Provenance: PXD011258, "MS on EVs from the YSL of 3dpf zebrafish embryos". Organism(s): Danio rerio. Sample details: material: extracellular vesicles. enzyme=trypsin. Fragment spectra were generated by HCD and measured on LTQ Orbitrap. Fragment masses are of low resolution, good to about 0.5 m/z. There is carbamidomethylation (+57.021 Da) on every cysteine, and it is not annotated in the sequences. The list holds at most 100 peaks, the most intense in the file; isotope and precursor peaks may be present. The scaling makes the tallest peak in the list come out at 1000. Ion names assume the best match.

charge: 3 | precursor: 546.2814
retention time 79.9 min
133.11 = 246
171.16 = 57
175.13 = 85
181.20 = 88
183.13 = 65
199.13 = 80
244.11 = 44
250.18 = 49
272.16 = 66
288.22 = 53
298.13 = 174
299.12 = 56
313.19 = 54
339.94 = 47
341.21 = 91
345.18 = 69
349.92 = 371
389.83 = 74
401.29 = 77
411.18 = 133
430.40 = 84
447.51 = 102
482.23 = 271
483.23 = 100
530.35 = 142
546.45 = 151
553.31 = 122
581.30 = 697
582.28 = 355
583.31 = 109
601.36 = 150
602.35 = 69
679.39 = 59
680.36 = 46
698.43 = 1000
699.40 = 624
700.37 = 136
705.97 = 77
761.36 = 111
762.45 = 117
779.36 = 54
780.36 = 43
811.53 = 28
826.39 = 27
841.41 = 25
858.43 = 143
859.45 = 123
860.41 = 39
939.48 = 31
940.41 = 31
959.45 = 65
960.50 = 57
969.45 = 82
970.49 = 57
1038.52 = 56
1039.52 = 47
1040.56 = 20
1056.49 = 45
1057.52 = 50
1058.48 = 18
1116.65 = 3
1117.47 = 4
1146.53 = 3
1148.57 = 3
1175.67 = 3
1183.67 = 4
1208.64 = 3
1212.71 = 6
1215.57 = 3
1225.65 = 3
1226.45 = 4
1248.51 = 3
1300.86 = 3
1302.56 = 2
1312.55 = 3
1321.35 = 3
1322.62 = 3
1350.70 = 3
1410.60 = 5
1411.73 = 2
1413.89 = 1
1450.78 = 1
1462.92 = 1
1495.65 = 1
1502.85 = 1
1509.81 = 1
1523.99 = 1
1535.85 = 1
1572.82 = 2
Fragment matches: 175.13 (y1) | 288.22 (y2) | 401.29 (y3) | 530.35 (y4) | 601.36 (y5) | 698.43 (y6) | 349.92 (y6 2+) | 858.43 (y7) | 959.45 (y8) | 1056.49 (y9) | 298.13 (b2) | 411.18 (b3) | 482.23 (b4) | 581.30 (b5) | 779.36 (b7) | 939.48 (b8) | 841.41 (y7-NH3) | 1038.52 (y9-H2O) | 761.36 (b7-H2O) | 553.31 (a5) | 483.23 (b4 13C) | 582.28 (b5 13C) | 602.35 (y5 13C)
Proposed peptides: {"HCIAVPTCPAELLR": "99%"}
Intensity explained: 57%
Bond coverage: 12 of 13
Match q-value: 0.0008
Protein's organism: Danio rerio
Order not shown by the fragments: H1-C2